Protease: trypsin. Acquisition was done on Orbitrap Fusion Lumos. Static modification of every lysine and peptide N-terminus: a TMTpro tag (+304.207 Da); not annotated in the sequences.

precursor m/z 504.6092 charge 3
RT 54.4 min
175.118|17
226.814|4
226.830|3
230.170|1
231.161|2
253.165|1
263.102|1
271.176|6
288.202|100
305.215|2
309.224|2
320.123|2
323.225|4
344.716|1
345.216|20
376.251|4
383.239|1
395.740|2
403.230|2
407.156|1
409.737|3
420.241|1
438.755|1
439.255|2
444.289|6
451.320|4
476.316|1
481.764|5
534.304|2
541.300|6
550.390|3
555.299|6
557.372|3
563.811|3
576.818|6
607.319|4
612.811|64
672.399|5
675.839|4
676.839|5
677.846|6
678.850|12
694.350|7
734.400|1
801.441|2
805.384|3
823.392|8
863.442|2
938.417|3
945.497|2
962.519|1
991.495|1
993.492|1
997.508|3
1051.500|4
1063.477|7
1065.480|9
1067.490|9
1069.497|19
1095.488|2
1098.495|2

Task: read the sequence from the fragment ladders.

The neutral mass is 1510.806 Da for the 3+ precursor at m/z 504.6092.

The y ladder begins at 19.018 (water plus a proton) and is read from the C-terminus:
y1 175.118: +156.100 = R
y2 288.202: +113.084 = L/I
y3 403.230: +115.028 = D
y5 607.319: +204.089 = a gap that fits F + G (order open)
y6 694.350: +87.031 = S
y7 823.392: +129.042 = E
y8 938.417: +115.025 = D
y9 1051.500: +113.083 = L/I
Last y ion to MH+: 460.31 = R with the terminal +304.21

Result: RLDES{204.089}DLR, incomplete where a mass is shown. I and L are not distinguished.

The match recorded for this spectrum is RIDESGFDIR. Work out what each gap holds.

GF accounts for the 204.089 gap (calc. 204.090).
Calculated mass 1510.806 Da; observed 1510.806 Da.

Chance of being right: 0.99
Annotation: 288.20 -> y2 | 612.81 -> b8(2+) | 345.22 -> b3(2+) | 175.12 -> y1 | 823.39 -> y7 | 694.35 -> y6 | 271.18 -> y2-NH3 | 555.30 -> b7(2+) | 481.76 -> b6(2+) | 672.40 -> b3-NH3 | 1051.50 -> y9 | 607.32 -> y5 | 938.42 -> y8 | 409.74 -> b4(2+) | 557.37 -> b2-NH3 | 805.38 -> y7-H2O | 403.23 -> y3 | 801.44 -> b4-NH3 | 231.16 -> b1(2+) | 945.50 -> b6-NH3 | 305.22 -> intact tag | 320.12 -> int(GFD) | 263.10 -> int(FD) | 962.52 -> b6 | 407.16 -> int(SGFD)